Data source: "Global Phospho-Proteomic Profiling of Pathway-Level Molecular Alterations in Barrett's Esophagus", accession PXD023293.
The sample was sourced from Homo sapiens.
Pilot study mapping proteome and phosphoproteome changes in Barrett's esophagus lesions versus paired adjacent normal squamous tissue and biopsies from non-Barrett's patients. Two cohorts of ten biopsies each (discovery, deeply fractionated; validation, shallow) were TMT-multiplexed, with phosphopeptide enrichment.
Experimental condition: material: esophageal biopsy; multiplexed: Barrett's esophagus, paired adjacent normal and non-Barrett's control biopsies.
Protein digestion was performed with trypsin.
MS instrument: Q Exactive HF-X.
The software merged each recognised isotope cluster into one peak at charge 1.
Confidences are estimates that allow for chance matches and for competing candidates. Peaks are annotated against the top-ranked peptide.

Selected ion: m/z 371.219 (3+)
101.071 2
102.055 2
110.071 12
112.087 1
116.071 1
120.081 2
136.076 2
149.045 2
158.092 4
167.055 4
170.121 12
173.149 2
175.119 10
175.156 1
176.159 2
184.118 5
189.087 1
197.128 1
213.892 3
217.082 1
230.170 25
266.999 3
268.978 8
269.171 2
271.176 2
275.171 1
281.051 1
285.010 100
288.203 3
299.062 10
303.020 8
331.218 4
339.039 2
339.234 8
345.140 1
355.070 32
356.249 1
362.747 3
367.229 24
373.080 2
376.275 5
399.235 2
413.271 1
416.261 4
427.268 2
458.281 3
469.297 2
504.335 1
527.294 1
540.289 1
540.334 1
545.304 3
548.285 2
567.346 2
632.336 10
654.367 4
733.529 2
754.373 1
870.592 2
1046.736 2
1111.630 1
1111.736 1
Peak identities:
175.12 → y1
288.20 → y2
416.26 → y3
545.30 → y4
632.34 → y5
367.23 → b1
184.12 → b1²⁺
567.35 → b3
158.09 → y1-NH3
271.18 → y2-NH3
399.24 → y3-NH3
527.29 → y4-H2O
275.17 → b3-H2O²⁺
339.23 → a1
345.14 → internal-SEQ
101.07 → imm(Q)
102.06 → imm(E)
110.07 → imm(H)
112.09 → imm(R-NH3)
230.17 → intact tag
Candidates, best first: {"[+229.1629]-HLSEQLR": "weak", "[+229.1629]-HISEQLR": "weak"}